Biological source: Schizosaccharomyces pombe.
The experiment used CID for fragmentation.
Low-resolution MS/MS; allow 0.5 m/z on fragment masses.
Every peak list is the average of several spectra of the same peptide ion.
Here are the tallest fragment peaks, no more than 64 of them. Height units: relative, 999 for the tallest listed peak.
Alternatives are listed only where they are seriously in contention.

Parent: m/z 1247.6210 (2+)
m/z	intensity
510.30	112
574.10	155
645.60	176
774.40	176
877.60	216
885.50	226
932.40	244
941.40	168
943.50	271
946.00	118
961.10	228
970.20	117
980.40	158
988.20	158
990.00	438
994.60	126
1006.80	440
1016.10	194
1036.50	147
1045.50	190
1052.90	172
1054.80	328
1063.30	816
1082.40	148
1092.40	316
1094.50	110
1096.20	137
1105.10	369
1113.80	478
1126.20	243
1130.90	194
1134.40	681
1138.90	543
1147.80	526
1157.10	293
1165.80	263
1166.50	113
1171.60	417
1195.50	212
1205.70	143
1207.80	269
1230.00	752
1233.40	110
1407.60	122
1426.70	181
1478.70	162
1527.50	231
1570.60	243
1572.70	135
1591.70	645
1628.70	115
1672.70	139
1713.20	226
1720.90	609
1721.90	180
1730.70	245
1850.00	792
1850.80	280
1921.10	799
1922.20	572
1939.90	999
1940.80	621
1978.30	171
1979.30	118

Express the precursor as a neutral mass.
2493.227 Da, where the mass equals 2 times (m/z − 1.00728).

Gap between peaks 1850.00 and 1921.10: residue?
Here the gap is 71.10, a match for alanine (A) with its residue mass of 71.04.

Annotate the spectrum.
y7 (774.40), b19++ (961.10), b20++ (990.00), b21++ (1063.30), b22++ (1113.80), y22++ (1134.40), b23++ (1157.10), b12 (1205.70), y13 (1426.70), b15 (1478.70), y15 (1628.70), b17 (1720.90), b17 M+1 (1721.90), b18 (1850.00), b18 M+1 (1850.80), b19 (1921.10), b19 M+1 (1922.20), y18 (1939.90), y18 M+1 (1940.80)

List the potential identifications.
IIGGLTPITTTHSDALEEAGFTSY, firm, 99%

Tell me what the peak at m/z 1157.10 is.
What appears at m/z 1157.10 is b23++, namely the first 23 residues (IIGGLTPITTTHSDALEEAGFTS), charge 2+.

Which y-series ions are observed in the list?
y7, y13, y15, y18 and y22.

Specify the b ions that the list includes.
b12, b15, b17, b18, b19, b20, b21, b22 and b23.

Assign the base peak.
m/z: 1939.90 | Ion: y18 | Description: the last 18 residues (PITTTHSDALEEAGFTSY), charge 1+